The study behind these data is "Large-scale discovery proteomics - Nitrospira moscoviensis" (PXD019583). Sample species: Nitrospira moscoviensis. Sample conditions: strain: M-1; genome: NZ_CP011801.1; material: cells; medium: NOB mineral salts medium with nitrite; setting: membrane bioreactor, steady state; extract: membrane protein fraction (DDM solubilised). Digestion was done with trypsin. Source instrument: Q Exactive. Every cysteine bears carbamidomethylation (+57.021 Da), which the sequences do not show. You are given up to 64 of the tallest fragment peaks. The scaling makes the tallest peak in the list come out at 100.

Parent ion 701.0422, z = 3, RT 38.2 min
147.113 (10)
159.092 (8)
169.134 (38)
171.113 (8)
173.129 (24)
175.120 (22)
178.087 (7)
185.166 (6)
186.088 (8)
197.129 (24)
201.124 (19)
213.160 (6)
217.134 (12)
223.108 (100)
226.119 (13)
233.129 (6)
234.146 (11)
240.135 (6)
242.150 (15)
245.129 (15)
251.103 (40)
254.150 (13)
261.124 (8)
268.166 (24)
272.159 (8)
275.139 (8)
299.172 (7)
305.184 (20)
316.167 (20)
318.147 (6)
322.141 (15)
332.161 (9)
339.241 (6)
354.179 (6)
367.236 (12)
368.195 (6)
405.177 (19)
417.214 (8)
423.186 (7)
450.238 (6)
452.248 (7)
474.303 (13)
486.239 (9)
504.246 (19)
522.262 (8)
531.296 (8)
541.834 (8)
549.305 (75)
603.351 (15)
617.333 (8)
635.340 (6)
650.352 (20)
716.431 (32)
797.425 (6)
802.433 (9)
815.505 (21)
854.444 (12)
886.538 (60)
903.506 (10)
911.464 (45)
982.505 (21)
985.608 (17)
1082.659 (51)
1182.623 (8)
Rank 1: SYATVLQGVSLAGGFTPFASK
Match confidence: 99%
Competing matches: n/a
Modified residues: none | Formula: C97H149N23O29 | Monoisotopic mass: 2100.0892 Da | Precursor error: +7.4 ppm | Explained intensity: 57% | Cleavages seen: 16 of 20 | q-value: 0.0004 | From protein: Uncharacterized protein (NITMOv2_3415, A0A0K2GGR2) | Position in protein: 146-166 | Taxon: Nitrospira moscoviensis
Ions assigned: y1 = 147.11, y2 = 234.15, y3 = 305.18, y4 = 452.25, y5 = 549.31, y6 = 650.35, y7 = 797.43, y8 = 854.44, y9 = 911.46, y10 = 982.51, y12 = 1182.62, b2 = 251.10, b3 = 322.14, b4 = 423.19, b5 = 522.26, b6 = 635.34, y5-18 = 531.30, b4-18 = 405.18, b5-18 = 504.25, b6-18 = 617.33, a2 = 223.11, TV-28 internal = 173.13, VL-28 internal = 185.17, QG internal = 186.09, TV internal = 201.12, VL internal = 213.16, PF-28 internal = 217.13, LQ internal = 242.15, PF internal = 245.13, ATV-18 internal = 254.15, ATV internal = 272.16, LQG internal = 299.17, PFA internal = 316.17, TPFA internal = 417.21